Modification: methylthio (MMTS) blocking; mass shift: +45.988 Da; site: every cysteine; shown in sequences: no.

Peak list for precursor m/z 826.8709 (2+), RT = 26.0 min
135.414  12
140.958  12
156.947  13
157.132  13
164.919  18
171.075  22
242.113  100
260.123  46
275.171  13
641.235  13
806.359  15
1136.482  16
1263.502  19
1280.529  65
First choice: TSAIGSNSENNTSDQK - 90%
PTMs: none | Elemental formula: C63H105N21O31 | Theoretical neutral mass: 1651.7285 Da | Explained intensity: 78% | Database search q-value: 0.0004 | Protein: Ubiquitin-like-specific protease 1 (ULP1, Q02724) | Residues: 215-230 | Species: Saccharomyces cerevisiae | Observed mass: 1651.727 Da
Assigned peaks:
135.414  12 n/a
140.958  12 n/a
156.947  13 n/a
157.132  13 n/a
164.919  18 n/a
171.075  22 b(2)-H2O+
242.113  100 b(3)-H2O+
260.123  46 b(3)+
275.171  13 y(2)+
641.235  13 n/a
806.359  15 y(7)+
1136.482  16 y(10)+
1263.502  19 y(12)-NH3+
1280.529  65 y(12)+

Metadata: This one is from Saccharomyces cerevisiae. Sample conditions: material: whole cell lysate, affinity pulldown eluate; medium: YPD; time: mid-exponential phase. Protease used: trypsin. Recorded on Q Exactive.